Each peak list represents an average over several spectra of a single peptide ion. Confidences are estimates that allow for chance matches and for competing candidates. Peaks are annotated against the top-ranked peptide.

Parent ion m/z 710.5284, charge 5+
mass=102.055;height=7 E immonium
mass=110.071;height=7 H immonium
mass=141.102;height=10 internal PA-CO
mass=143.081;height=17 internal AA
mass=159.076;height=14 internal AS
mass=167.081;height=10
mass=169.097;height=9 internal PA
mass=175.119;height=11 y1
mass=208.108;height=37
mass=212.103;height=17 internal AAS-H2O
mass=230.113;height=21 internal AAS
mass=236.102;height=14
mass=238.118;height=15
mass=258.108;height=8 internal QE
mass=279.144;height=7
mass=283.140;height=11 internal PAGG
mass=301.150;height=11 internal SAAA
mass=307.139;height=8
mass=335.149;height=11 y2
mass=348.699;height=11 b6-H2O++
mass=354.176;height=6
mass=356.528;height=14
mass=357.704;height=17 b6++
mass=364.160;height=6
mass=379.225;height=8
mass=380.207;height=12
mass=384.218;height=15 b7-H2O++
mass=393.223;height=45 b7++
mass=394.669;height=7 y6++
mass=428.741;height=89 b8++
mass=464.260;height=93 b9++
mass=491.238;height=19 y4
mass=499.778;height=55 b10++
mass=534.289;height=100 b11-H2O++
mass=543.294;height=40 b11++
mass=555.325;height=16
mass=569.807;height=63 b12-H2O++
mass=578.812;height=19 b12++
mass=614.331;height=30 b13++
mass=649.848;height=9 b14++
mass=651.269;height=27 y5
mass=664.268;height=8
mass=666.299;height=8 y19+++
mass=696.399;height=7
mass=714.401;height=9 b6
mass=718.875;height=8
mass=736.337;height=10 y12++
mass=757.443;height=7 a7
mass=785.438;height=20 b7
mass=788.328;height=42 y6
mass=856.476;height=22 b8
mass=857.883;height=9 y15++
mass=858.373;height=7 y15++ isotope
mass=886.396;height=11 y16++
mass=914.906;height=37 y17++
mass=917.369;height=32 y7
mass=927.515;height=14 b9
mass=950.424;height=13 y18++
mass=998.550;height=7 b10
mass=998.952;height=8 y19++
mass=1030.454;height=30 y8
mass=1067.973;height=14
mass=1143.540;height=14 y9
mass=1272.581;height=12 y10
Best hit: (itraq4)-RPAASSAAAASAAASS(ph)PAGGGGEAQELLEHC(cam)GVC(cam)R 0.80; alternatively (itraq4)-RPAASSAAAASAAAS(ph)SPAGGGGEAQELLEHC(cam)GVC(cam)R 0.20
Localization is not certain.
Organism: Mus musculus

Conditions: The sample analysed here came from Mus musculus. Note that fragmentation was by HCD.